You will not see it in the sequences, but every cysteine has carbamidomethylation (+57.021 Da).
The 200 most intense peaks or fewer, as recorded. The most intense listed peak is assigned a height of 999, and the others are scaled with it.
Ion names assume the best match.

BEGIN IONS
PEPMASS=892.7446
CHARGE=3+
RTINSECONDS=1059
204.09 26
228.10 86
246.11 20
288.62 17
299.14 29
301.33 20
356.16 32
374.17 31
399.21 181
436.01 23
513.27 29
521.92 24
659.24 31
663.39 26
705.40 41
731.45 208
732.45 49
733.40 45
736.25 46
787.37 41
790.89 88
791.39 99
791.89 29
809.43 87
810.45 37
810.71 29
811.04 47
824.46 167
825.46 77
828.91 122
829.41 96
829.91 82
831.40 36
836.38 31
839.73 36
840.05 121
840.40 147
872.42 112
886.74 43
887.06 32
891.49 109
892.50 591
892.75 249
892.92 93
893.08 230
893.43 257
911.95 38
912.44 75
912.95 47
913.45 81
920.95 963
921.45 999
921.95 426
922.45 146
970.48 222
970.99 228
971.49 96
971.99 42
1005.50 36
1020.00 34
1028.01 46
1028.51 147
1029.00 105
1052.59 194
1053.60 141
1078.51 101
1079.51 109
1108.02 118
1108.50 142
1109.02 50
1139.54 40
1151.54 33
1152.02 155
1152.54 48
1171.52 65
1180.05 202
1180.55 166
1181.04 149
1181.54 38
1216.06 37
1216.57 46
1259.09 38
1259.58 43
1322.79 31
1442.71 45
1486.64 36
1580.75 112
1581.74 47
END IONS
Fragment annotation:
399.21,y3
1005.50,y9
828.91,y14(2+)
872.42,y15(2+)
920.95,y16(2+)
970.48,y17(2+)
1028.01,y18(2+)
1108.02,y19(2+)
1151.54,y20(2+)
1180.05,y21(2+)
810.71,y22(3+)
1259.09,y23(2+)
839.73,y23(3+)
246.11,b3
374.17,b5
736.25,b8
911.95,y16-H2O(2+)
912.44,y16-NH3(2+)
1171.52,y21-NH3(2+)
228.10,b3-H2O
299.14,b4-H2O
356.16,b5-H2O
886.74,precursor-NH3(3+)
811.04,y22(3+)+i
829.41,y14(2+)+i
829.91,y14(2+)+2i
840.05,y23(3+)+i
921.45,y16(2+)+i
921.95,y16(2+)+2i
922.45,y16(2+)+3i
970.99,y17(2+)+i
971.49,y17(2+)+2i
971.99,y17(2+)+3i
1028.51,y18(2+)+i
1029.00,y18(2+)+2i
1180.55,y21(2+)+i
1259.58,y23(2+)+i
Peptide: SASAGSCDVPSPFNHRPGSHLDSHR isolated at M+1
Probability: 0.90
Share of listed intensity explained: 54%
Bonds covered: 12 of 24
From protein: Drebrin (DBN1, Q16643)
Position in protein: 302-326
Species: Homo sapiens

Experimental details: Species: Homo sapiens. Experimental condition: run type: fraction series; strain: Hep3B; material: cells; health: hepatocellular carcinoma; method: Q Exactive, data-dependent LC-MS/MS; fraction: fraction 6. Fragmentation was carried out by HCD.